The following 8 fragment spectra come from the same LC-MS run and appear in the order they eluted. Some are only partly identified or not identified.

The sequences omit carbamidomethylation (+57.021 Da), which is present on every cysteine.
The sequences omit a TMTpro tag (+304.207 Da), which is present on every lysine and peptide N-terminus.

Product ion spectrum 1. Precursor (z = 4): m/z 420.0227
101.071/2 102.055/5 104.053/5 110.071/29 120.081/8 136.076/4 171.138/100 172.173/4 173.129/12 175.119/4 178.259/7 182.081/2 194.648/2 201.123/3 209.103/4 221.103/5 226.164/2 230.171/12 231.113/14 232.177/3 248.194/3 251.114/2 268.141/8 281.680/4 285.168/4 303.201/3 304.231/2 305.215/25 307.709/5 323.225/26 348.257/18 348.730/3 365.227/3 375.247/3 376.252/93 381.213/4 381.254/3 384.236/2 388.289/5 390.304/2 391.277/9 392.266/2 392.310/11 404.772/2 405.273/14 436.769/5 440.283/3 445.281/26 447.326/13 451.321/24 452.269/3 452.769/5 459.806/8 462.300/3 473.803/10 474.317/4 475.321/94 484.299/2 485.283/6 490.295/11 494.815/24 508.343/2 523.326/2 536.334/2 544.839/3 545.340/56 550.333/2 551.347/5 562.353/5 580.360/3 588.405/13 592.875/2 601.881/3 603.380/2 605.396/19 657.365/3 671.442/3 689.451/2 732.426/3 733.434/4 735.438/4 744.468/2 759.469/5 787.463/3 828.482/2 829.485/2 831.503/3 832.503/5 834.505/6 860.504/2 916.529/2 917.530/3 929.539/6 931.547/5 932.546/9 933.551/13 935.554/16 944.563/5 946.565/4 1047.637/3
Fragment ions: 451.321 (y(1) +K), 226.164 (y(1)^2), 508.343 (y(2) +G), 605.396 (y(3) +P), 303.201 (y(3)^2), 381.254 (y(4)^2 +R), 445.281 (y(5)^2 +Q), 494.815 (y(6)^2 +V), 545.340 (y(7)^2 +T), 601.881 (y(8)^2 +I), 376.252 (b(1) +A), 475.321 (b(2) +V), 588.405 (b(3) +I), 689.451 (b(4) +T), 744.468 (y(4)-NH3), 436.769 (y(5)-NH3^2), 536.334 (y(7)-H2O^2), 592.875 (y(8)-H2O^2), 671.442 (b(4)-H2O), 348.257 (a(1)), 447.326 (a(2)), 173.129 (TV-CO internal), 201.123 (TV internal), 285.168 (QR internal), 384.236 (VQR internal), 485.283 (TVQR internal), 101.071 (imm Q), 305.215 (cleaved tag)
Proposed peptide: AVITVQRPGK (confident)
PTMs: only the fixed ones; Molecular formula: C63[13C]14H135N17[15N]4O19; Mass error: +1.4 ppm; Intensity explained: 48%; Protein's organism: Mus musculus

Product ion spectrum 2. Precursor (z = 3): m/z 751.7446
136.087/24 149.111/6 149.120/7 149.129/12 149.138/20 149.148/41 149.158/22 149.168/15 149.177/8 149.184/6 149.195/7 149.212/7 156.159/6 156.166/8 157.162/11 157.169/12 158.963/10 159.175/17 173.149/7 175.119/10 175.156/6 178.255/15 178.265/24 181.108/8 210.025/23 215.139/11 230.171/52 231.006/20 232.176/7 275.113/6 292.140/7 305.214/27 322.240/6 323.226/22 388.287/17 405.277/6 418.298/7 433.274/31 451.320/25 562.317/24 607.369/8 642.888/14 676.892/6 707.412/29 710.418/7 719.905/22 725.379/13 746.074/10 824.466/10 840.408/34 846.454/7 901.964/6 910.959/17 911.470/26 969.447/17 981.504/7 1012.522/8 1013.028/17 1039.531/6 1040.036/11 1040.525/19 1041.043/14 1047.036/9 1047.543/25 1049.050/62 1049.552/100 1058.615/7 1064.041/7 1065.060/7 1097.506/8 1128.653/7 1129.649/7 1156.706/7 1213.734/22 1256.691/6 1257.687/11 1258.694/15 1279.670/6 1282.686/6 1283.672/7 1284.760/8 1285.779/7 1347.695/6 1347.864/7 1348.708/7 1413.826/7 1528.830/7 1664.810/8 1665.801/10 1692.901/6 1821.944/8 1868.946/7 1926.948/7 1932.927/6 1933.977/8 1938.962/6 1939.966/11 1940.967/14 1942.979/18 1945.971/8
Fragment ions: 451.320 (y(1) +K), 1284.760 (y(9)), 642.888 (y(9)^2), 1413.826 (y(10) +E), 707.412 (y(10)^2), 1528.830 (y(11) +D), 846.454 (y(12)^2 +Y), 433.274 (b(1) +Q), 562.317 (b(2) +E), 725.379 (b(3) +Y), 840.408 (b(4) +D), 969.447 (b(5) +E), 901.964 (b(13)^2), 405.277 (a(1)), 746.074 (parent-NH3^3), 305.214 (cleaved tag)
Proposed peptide: QEYDESGPSIVHRK (fairly confident)
PTMs: only the fixed ones; Molecular formula: C86[13C]14H159N23[15N]4O31; Mass error: +3.3 ppm; Intensity explained: 19%

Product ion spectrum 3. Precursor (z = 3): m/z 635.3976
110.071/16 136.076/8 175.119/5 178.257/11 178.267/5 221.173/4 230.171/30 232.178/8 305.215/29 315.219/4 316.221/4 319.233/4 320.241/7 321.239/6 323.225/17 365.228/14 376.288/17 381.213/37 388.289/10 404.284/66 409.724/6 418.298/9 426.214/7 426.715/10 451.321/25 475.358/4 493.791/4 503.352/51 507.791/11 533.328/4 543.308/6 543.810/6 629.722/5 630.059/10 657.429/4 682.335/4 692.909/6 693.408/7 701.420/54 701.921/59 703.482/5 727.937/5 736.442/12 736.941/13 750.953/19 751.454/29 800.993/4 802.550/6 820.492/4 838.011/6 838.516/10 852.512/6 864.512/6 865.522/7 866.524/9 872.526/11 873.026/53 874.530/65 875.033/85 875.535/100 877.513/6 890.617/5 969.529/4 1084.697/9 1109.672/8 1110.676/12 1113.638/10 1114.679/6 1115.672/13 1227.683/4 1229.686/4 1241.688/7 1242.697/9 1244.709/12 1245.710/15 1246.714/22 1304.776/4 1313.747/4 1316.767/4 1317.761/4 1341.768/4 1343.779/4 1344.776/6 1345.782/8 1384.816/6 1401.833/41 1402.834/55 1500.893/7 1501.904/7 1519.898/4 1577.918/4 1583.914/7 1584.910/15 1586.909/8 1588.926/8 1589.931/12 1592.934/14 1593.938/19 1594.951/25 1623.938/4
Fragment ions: 451.321 (y(1) +K), 890.617 (y(5)), 1084.697 (y(7) +GH), 1304.776 (y(9) +GY), 1401.833 (y(10) +P), 701.420 (y(10)^2), 1500.893 (y(11) +V), 750.953 (y(11)^2), 404.284 (b(1) +V), 503.352 (b(2) +V), 657.429 (b(4) +PG), 820.492 (b(5) +Y), 877.513 (b(6) +G), 507.791 (b(7)^2 +H), 543.308 (b(8)^2 +A), 703.482 (y(3)-NH3), 802.550 (y(4)-NH3), 1384.816 (y(10)-NH3), 692.909 (y(10)-NH3^2), 376.288 (a(1)), 475.358 (a(2)), 629.722 (parent-NH3^3), 110.071 (imm H), 136.076 (imm Y), 305.215 (cleaved tag), 543.810 (b(8)^2 M+1), 630.059 (parent-NH3^3 M+1), 693.408 (y(10)-NH3^2 M+1), 701.921 (y(10)^2 M+1), 751.454 (y(11)^2 M+1), 1402.834 (y(10) M+1), 1501.904 (y(11) M+1)
Proposed peptide: VVPGYGHAVLRK (confident)
PTMs: only the fixed ones; Molecular formula: C76[13C]14H148N20[15N]4O20; Mass error: +3.0 ppm; Intensity explained: 40%

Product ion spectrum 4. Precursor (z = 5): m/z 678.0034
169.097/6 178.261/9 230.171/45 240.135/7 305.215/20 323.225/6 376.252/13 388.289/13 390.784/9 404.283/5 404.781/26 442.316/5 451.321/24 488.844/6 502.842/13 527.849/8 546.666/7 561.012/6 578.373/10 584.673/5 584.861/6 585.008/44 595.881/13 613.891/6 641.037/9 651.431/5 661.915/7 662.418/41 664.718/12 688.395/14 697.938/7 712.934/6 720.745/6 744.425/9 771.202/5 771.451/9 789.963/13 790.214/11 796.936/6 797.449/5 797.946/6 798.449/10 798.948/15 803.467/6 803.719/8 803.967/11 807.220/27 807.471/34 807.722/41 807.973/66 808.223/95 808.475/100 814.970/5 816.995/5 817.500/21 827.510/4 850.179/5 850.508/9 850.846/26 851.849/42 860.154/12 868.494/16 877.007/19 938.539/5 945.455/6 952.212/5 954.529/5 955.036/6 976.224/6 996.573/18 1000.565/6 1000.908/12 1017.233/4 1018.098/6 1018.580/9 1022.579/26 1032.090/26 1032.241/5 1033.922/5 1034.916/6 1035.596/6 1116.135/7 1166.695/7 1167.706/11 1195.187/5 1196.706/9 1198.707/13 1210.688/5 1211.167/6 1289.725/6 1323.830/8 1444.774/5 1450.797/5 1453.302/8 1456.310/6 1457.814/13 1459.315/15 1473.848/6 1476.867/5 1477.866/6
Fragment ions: 451.321 (y(1) +K), 442.316 (y(2)^2 +K), 527.849 (y(4)^2 +GN), 578.373 (y(5)^2 +T), 613.891 (y(6)^2 +A), 1323.830 (y(7) +P), 662.418 (y(7)^2), 697.938 (y(8)^2 +A), 817.500 (y(11)^2 +PAA), 1289.725 (y(19)^2), 860.154 (y(19)^3), 376.252 (b(1) +A), 404.781 (b(2)^2 +K), 502.842 (b(4)^2 +PV), 595.881 (b(5)^2 +W), 712.934 (b(7)^2 +YA), 546.666 (b(9)^3 +GR), 877.007 (b(10)^2 +D), 585.008 (b(10)^3), 641.037 (b(12)^3 +PA), 996.573 (b(13)^2 +A), 664.718 (b(13)^3), 1032.090 (b(14)^2 +A), 688.395 (b(14)^3), 720.745 (b(15)^3 +P), 1116.135 (b(16)^2 +A), 744.425 (b(16)^3), 868.494 (b(10)-NH3^2), 240.135 (PAA internal), 305.215 (cleaved tag)
Proposed peptide: AKPVWYAGRDPAAAPATGNKK (confident)
PTMs: only the fixed ones; Molecular formula: C130[13C]28H253N33[15N]8O39; Mass error: +0.9 ppm; Intensity explained: 32%; Protein's organism: Mus musculus

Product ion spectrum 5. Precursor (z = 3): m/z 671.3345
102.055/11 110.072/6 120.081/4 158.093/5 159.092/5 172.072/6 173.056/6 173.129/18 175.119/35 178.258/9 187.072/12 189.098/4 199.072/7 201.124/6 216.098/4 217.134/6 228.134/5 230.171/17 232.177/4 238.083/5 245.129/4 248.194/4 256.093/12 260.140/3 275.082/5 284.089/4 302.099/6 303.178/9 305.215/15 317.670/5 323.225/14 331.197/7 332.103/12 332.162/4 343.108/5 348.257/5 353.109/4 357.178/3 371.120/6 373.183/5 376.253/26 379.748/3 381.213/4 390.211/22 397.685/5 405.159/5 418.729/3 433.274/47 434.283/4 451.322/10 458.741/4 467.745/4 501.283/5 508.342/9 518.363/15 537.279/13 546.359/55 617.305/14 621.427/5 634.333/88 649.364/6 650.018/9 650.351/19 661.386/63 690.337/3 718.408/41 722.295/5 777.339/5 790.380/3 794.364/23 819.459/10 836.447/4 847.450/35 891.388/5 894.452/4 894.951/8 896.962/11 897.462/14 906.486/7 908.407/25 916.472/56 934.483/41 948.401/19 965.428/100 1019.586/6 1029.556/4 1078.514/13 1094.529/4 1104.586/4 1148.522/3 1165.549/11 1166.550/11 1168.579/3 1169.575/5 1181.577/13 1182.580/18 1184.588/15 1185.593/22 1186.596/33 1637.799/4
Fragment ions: 175.119 (y(1) +R), 303.178 (y(2) +Q), 390.211 (y(3) +S), 537.279 (y(4) +F), 634.333 (y(5) +P), 317.670 (y(5)^2), 794.364 (y(6) +C), 397.685 (y(6)^2), 908.407 (y(7) +N), 965.428 (y(8) +G), 1078.514 (y(9) +I), 1165.549 (y(10) +S), 376.253 (b(1) +A), 433.274 (b(2) +G), 546.359 (b(3) +I), 661.386 (b(4) +D), 718.408 (b(5) +G), 847.450 (b(6) +E), 934.483 (b(7) +S), 1104.586 (b(9) +IG), 158.093 (y(1)-NH3), 373.183 (y(3)-NH3), 260.140 (y(4)-H2O^2), 617.305 (y(5)-NH3), 777.339 (y(6)-NH3), 891.388 (y(7)-NH3), 948.401 (y(8)-NH3), 1148.522 (y(10)-NH3), 916.472 (b(7)-H2O), 1029.556 (b(8)-H2O), 348.257 (a(1)), 518.363 (a(3)), 819.459 (a(6)), 906.486 (a(7)), 172.072 (GN internal), 173.056 (DG internal), 173.129 (SI-CO internal), 187.072 (GE internal), 201.124 (SI internal), 216.098 (SQ internal), 217.134 (PF-CO internal), 245.129 (PF internal), 275.082 (NC internal), 284.089 (DGE-H2O internal), 302.099 (DGE internal), 332.103 (GNC internal), 332.162 (PFS internal), 405.159 (CPF internal), 102.055 (imm E), 120.081 (imm F), 305.215 (cleaved tag), 1166.550 (y(10) M+1)
Proposed peptide: AGIDGESIGNCPFSQR (confident)
PTMs: only the fixed ones; Molecular formula: C78[13C]7H135N23[15N]2O29S; Mass error: +3.1 ppm; Intensity explained: 72%; Protein's organism: Mus musculus

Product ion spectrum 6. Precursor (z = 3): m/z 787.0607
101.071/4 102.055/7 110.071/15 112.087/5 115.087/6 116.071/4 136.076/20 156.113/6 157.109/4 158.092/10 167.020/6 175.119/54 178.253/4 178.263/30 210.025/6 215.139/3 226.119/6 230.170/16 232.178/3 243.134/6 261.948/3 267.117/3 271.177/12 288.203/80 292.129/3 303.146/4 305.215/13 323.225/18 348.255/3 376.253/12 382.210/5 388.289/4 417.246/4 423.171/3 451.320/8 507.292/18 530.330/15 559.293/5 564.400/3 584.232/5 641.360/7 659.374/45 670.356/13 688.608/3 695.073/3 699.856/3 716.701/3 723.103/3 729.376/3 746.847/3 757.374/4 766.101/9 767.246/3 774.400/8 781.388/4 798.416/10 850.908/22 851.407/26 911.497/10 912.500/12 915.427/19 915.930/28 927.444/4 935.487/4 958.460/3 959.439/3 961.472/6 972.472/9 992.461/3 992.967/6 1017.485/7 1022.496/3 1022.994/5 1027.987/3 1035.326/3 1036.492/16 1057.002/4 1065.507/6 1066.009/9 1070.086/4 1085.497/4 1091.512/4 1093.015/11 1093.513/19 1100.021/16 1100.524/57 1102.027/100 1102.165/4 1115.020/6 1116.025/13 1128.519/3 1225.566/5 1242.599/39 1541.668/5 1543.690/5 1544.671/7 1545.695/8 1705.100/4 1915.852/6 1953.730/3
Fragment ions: 175.119 (y(1) +R), 288.203 (y(2) +L), 417.246 (y(3) +E), 530.330 (y(4) +L), 659.374 (y(5) +E), 774.400 (y(6) +D), 1017.485 (y(8) +NE), 1242.599 (y(10) +PQ), 699.856 (y(11)^2 +R), 781.388 (y(12)^2 +Y), 992.461 (y(15)^2 +MYQ), 376.253 (b(1) +A), 507.292 (b(2) +M), 670.356 (b(3) +Y), 798.416 (b(4) +Q), 961.472 (b(5) +Y), 559.293 (b(6)^2 +R), 850.908 (b(11)^2), 915.427 (b(12)^2 +E), 1036.492 (b(14)^2 +LE), 157.109 (y(1)-H2O), 158.092 (y(1)-NH3), 271.177 (y(2)-NH3), 641.360 (y(5)-H2O), 757.374 (y(6)-NH3), 1128.519 (y(9)-NH3), 1225.566 (y(10)-NH3), 348.255 (a(1)), 215.139 (EL-CO internal), 226.119 (PQ internal), 243.134 (EL internal), 292.129 (YQ internal), 423.171 (MYQ internal), 584.232 (PQNED internal), 101.071 (imm Q), 102.055 (imm E), 112.087 (imm R-NH3), 136.076 (imm Y), 305.215 (cleaved tag), 851.407 (b(11)^2 M+1), 915.930 (b(12)^2 M+1), 992.967 (y(15)^2 M+1)
Proposed peptide: AMYQYRPQNEDELELR (confident)
PTMs: only the fixed ones; Molecular formula: C96[13C]7H160N26[15N]2O33S; Mass error: +0.2 ppm; Intensity explained: 52%; Protein's organism: Mus musculus

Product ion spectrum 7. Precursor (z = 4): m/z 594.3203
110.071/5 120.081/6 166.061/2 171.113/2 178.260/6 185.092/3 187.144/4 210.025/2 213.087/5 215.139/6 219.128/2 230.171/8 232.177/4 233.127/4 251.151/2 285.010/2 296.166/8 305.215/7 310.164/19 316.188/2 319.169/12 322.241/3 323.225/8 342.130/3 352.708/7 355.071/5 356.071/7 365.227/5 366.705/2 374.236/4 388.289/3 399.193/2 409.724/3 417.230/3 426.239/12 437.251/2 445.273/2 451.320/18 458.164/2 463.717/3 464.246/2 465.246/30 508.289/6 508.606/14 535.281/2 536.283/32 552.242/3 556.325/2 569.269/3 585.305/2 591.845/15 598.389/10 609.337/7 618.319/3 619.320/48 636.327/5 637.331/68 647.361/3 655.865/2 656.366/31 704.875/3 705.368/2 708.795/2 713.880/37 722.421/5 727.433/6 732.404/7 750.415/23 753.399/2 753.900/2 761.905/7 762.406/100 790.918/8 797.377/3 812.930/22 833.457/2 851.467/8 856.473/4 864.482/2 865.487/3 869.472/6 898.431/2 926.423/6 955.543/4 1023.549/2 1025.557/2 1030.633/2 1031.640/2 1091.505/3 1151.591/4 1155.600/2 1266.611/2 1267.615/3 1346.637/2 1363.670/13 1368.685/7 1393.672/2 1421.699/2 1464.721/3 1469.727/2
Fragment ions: 451.320 (y(1) +K), 598.389 (y(2) +F), 727.433 (y(3) +E), 856.473 (y(4) +E), 955.543 (y(5) +V), 556.325 (y(6)^2 +R), 591.845 (y(7)^2 +A), 656.366 (y(8)^2 +E), 713.880 (y(9)^2 +D), 762.406 (y(10)^2 +P), 508.606 (y(10)^3), 812.930 (y(11)^2 +T), 869.472 (y(12)^2 +I), 465.246 (b(1) +C), 536.283 (b(2) +A), 637.331 (b(3) +T), 750.415 (b(4) +I), 851.467 (b(5) +T), 647.361 (y(8)-H2O^2), 704.875 (y(9)-H2O^2), 705.368 (y(9)-NH3^2), 753.399 (y(10)-H2O^2), 753.900 (y(10)-NH3^2), 619.320 (b(3)-H2O), 732.404 (b(4)-H2O), 833.457 (b(5)-H2O), 437.251 (a(1)), 508.289 (a(2)), 609.337 (a(3)), 722.421 (a(4)), 185.092 (PD-CO internal), 187.144 (TI-CO internal), 213.087 (PD internal), 215.139 (TI internal), 316.188 (TIT internal), 342.130 (PDE internal), 569.269 (PDEAR internal), 120.081 (imm F), 305.215 (cleaved tag)
Proposed peptide: CATITPDEARVEEFK (confident)
PTMs: only the fixed ones; Molecular formula: C91[13C]14H170N22[15N]4O33S; Mass error: +1.1 ppm; Intensity explained: 69%; Protein's organism: Mus musculus

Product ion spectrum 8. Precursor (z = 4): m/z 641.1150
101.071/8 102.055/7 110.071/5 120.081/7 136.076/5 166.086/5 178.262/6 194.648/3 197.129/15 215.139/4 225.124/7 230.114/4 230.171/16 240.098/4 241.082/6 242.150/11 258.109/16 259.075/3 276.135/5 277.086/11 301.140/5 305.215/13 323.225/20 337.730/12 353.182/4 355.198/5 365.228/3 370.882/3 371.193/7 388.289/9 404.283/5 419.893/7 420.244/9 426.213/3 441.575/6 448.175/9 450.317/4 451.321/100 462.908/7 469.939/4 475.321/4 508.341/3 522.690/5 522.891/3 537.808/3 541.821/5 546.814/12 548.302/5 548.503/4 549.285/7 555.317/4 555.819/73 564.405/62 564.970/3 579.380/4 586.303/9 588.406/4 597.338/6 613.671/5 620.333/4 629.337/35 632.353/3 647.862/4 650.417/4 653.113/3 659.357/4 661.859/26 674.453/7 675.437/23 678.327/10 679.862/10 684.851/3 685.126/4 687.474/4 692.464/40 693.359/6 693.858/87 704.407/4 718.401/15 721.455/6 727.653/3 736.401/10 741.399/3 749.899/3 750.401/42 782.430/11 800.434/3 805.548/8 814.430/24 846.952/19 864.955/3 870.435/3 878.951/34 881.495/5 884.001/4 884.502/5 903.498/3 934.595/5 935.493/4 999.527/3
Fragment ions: 451.321 (y(1) +K), 564.405 (y(2) +L), 692.464 (y(3) +Q), 805.548 (y(4) +I), 934.595 (y(5) +E), 420.244 (b(1) +D), 549.285 (b(2) +E), 678.327 (b(3) +E), 555.819 (b(4)^2 +K), 629.337 (b(5)^2 +M[Oxidation]), 693.858 (b(6)^2 +E), 750.401 (b(7)^2 +L), 814.430 (b(8)^2 +Q), 878.951 (b(9)^2 +E), 935.493 (b(10)^2 +I), 999.527 (b(11)^2 +Q), 674.453 (y(3)-H2O), 675.437 (y(3)-NH3), 546.814 (b(4)-H2O^2), 620.333 (b(5)-H2O^2), 684.851 (b(6)-H2O^2), 741.399 (b(7)-H2O^2), 870.435 (b(9)-NH3^2), 230.114 (QE-CO internal), 240.098 (QE-H2O internal), 242.150 (LQ internal), 258.109 (QE internal), 259.075 (M[Oxidation]E-H2O internal), 277.086 (M[Oxidation]E internal), 353.182 (ELQ-H2O internal), 371.193 (ELQ internal), 101.071 (imm Q), 102.055 (imm E), 305.215 (cleaved tag)
Proposed peptide: DEEKM[Oxidation]ELQEIQLK (tentative) / DEEKM[Oxidation]EIQEIQLK (tentative)

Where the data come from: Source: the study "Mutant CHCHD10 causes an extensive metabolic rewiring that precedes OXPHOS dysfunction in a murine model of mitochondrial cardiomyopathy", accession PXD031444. Sample species: Mus musculus. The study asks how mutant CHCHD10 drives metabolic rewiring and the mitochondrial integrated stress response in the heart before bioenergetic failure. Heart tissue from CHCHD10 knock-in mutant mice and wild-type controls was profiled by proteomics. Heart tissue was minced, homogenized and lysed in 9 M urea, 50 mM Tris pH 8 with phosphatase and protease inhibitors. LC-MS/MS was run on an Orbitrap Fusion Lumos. Cleavage enzyme: trypsin. Instrument: Orbitrap Fusion Lumos, HCD.